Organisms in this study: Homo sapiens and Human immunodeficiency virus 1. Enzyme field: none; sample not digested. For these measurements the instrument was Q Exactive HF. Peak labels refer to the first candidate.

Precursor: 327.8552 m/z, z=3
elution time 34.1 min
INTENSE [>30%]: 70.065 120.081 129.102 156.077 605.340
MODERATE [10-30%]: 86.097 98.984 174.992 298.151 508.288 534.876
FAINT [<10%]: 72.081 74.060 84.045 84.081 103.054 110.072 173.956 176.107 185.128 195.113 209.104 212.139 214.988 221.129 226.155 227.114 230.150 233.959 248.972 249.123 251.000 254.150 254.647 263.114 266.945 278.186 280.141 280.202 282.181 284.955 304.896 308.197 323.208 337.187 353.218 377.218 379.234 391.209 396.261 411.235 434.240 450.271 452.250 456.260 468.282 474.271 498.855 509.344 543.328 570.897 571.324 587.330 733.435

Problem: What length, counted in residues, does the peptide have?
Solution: 9 amino acid residues.

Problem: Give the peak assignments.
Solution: 156.08 (y1), 227.11 (y2), 298.15 (y3), 411.24 (y4), 508.29 (y5), 254.65 (y5^2+), 605.34 (y6), 733.44 (y7), 249.12 (b2), 377.22 (b3), 474.27 (b4), 571.32 (b5), 209.10 (y2-H2O), 280.14 (y3-H2O), 456.26 (b4-H2O), 221.13 (a2), 543.33 (a5), 185.13 (int. IA), 195.11 (int. PP), 212.14 (int. TK-H2O), 226.16 (int. KP), 230.15 (int. TK), 282.18 (int. PIA), 308.20 (int. PPI), 323.21 (int. KPP), 353.22 (int. PIAA), 379.23 (int. PPIA), 450.27 (int. PPIAA), 70.07 (imm. P), 74.06 (imm. T), 84.08 (imm. K-NH3), 86.10 (imm. L/I), 110.07 (imm. H), 120.08 (imm. F)

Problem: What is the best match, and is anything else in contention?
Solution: FTKPPIAAH, 0.99

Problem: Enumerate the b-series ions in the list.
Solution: b2, b3, b4 and b5.

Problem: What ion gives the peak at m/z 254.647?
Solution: The peak at m/z 254.647 is assigned to y5^2+, which represents the last 5 residues (PIAAH), charge 2+.

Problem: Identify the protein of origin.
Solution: E3 SUMO-protein ligase RanBP2 (RANBP2, P49792, Homo sapiens), residues 981 to 989.